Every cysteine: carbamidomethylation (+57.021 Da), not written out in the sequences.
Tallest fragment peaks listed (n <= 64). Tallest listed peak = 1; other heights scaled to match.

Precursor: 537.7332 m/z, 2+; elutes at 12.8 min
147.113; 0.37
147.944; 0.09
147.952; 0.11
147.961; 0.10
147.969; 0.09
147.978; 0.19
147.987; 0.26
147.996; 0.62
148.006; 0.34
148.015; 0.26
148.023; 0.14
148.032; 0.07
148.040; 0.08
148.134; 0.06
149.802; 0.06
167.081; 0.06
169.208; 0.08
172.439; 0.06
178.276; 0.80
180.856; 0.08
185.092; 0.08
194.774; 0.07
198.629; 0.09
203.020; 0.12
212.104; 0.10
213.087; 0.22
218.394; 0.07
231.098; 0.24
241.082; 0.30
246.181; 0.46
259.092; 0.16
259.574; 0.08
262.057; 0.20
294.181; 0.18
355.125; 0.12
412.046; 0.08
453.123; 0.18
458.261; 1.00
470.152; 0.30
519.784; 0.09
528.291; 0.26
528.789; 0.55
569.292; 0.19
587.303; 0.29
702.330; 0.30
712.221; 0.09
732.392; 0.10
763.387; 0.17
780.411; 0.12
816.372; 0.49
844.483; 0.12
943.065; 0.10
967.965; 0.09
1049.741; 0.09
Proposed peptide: EENDEPDVK
Estimated confidence: secure
PTMs: none | Calculated mass: 1073.4513 Da | From protein: DNA-directed RNA polymerase III subunit RPC4 (POLR3D, P05423) | Neutral mass: 1073.452 Da | Residues whose order the peaks leave open: P6-D7
Ions assigned:
  147.113 y1
  231.098 a2
  241.082 b2-H2O
  246.181 y2
  259.092 b2
  355.125 b3-H2O
  458.261 y4
  470.152 b4-H2O
  569.292 y5-H2O
  587.303 y5
  702.330 y6
  816.372 y7

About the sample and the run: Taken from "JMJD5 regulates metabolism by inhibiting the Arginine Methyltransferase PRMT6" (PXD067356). Species listed for the study: Homo sapiens and Mus musculus. Sample conditions: genotype: JMJD5 wild type. Protein cleavage by trypsin. The measurements used Orbitrap Fusion Lumos as the mass spectrometer and HCD for fragmentation.